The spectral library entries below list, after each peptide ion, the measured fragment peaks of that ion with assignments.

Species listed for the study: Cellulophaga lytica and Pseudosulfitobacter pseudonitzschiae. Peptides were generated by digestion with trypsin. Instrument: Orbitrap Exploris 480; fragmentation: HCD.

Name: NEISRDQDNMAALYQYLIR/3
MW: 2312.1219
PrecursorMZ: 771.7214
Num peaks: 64
102.055 12 imm(E)
104.053 22 imm(M)
120.081 20
129.102 14
136.076 23 imm(Y)
143.118 32
171.113 14
175.119 17 y1
216.098 26 a2
226.083 11 b2-18
244.093 54 b2
249.161 7
285.157 10
288.204 14 y2
357.177 16 b3
383.240 13
401.288 11 y3
414.199 14
479.717 8 b8(2+)
482.308 9
528.226 15 b9-17(2+)
536.738 29 b9(2+)
555.747 7
564.254 12
564.353 35 y4
581.379 8
593.256 7 b10-18(2+)
593.744 10 b10-17(2+)
602.258 39 b10(2+)
629.264 20 b11-17(2+)
637.785 14
638.278 7
664.787 7 b12-17(2+)
673.294 10 b12(2+)
692.414 48 y5
715.339 8 b6
716.294 12
766.463 19
829.380 12
843.401 7 b7
844.437 7
855.474 100 y6
857.469 9
865.535 13
901.463 14
950.995 11
958.422 18 b8
968.562 59 y7
978.983 11 y16(2+)
979.484 17 y16(2+)+i
988.982 13
1035.537 26 y17(2+)
1036.026 35
1039.594 79 y8
1055.447 10 b9-17
1072.465 37 b9
1080.608 14
1110.633 39 y9
1203.487 12
1209.673 14
1274.530 11
1280.697 19
1345.588 18 b12
1438.773 8
Reliability: probable, 90%

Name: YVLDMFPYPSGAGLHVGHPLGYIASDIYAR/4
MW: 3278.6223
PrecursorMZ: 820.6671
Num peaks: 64
104.053 11 imm(M)
120.080 13 imm(F)
129.102 8
136.076 44 imm(Y)
185.165 7
201.124 6 internal-LD-28
219.151 8
229.119 7 internal-LD
233.129 26 internal-PY-28
235.144 66 a2
247.075 6 internal-DM
261.123 19 internal-PY
263.139 35 b2
360.159 14 internal-LDM
491.251 14 b4
518.293 6
522.304 8 y4
562.298 6
669.862 11 y12(2+)
670.355 6
672.347 7
674.309 14
679.889 6
719.382 6
724.365 10 y6
729.391 6 y13-18(2+)
751.060 42 y22(3+)
759.432 7
794.912 10
795.403 24 y7
805.414 13 y23(3+)
815.399 8
816.427 9 y15(2+)
837.772 19 y24(3+)
884.966 6 y16(2+)
885.459 8
886.791 16 y25(3+)
888.475 13
908.489 7 y8
913.462 12
959.522 6
970.019 6 y18(2+)
990.519 8
1001.568 20
1034.035 7 y20(2+)
1034.536 9 y20(2+)+i
1071.548 6 y9
1073.568 6
1077.567 14 y21(2+)
1078.056 8
1108.562 8
1114.651 9
1117.586 6 y22-17(2+)
1125.021 8
1125.551 8
1126.091 100 y22(2+)
1128.569 13 y10
1173.587 6
1207.633 14 y23(2+)
1208.109 14
1256.149 42 y24(2+)
1338.725 16 y12
1339.702 8
1532.777 6 y14
Reliability: secure, 99%

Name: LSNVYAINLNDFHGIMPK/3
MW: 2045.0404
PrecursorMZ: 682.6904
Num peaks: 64
120.081 31 imm(F)
129.102 25 y1-18
136.076 39 imm(Y)
147.113 16 y1
157.133 20
173.129 33 a2
186.124 57 internal-NV-28
200.140 13 internal-IN-28
201.124 34 b2
202.082 40 internal-SN
207.112 19 internal-YA-28
214.119 23 internal-NV
215.139 21
226.119 15
226.156 14 y2-18
228.134 20 internal-IN
235.108 43 internal-YA
243.135 12
244.166 100 y2
297.156 35 b3-18
299.171 19 internal-AIN
301.151 27 internal-SNV
315.167 74 b3
334.177 12 internal-VYA
348.194 10 internal-YAI
375.207 49 y3
377.180 18 internal-NVY
386.240 47 a4
414.236 27 b4
419.193 12
448.216 12
462.238 15 internal-YAIN
532.275 11
534.265 12
535.254 15
545.310 36 y5
552.943 16
586.302 18 y10(2+)
634.811 10 y11-17(2+)
643.325 48 y11(2+)
699.866 45 y12(2+)
716.360 13
726.867 12 y13-17(2+)
735.385 33 y13(2+)
808.401 16 y14-17(2+)
815.346 15
816.915 53 y14(2+)
828.909 18
829.433 34 y7
830.449 12
911.446 15
944.464 27 y8
1040.545 10
1042.480 23
1058.512 73 y9
1095.564 11
1171.588 36 y10
1258.620 11
1259.627 12
1268.616 12 y11-17
1285.636 75 y11
1389.655 15
1398.713 21 y12
1469.747 15 y13
Reliability: secure, 99%

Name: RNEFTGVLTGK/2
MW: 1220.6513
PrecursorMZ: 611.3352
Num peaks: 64
101.108 3 imm(K)
101.946 3
129.102 41 y1-18
130.087 16 y1-17
136.076 3
147.113 32 y1
157.109 3
175.120 3
186.124 18 y2-18
187.108 4 y2-17
197.129 4 internal-LT-18
204.135 71 y2
215.139 10 internal-LT
243.134 12
261.157 3
287.172 6 y3-18
305.182 70 y3
342.203 7
344.164 6 b6-18(2+)
388.708 3
400.195 6 b3
400.257 5 y4-18
402.703 8 b7(2+)
418.266 27 y4
459.248 3 b8(2+)
489.804 4
500.762 4 b9-18(2+)
509.771 8 b9(2+)
547.260 5 b4
554.323 4
574.354 5 y6
580.317 3
589.323 6
593.324 10
602.329 32 parent-18(2+)
602.825 34 parent-17(2+)
620.329 4
638.348 9
648.308 7 b5
675.405 3 y7
705.333 43 b6
766.445 8
767.460 4
776.407 32 a7
787.378 7 b7-17
803.428 3
804.401 100 b7
822.476 5 y8
879.531 6
889.490 45 a8
900.456 5 b8-17
917.485 83 b8
961.484 4
974.512 15
978.605 5
990.538 20 a9
1000.520 8 b9-18
1018.533 42 b9
1031.539 4
1047.563 6 a10
1065.564 5 y10
1075.552 25 b10
1092.582 3
1093.567 15
Reliability: secure, 99%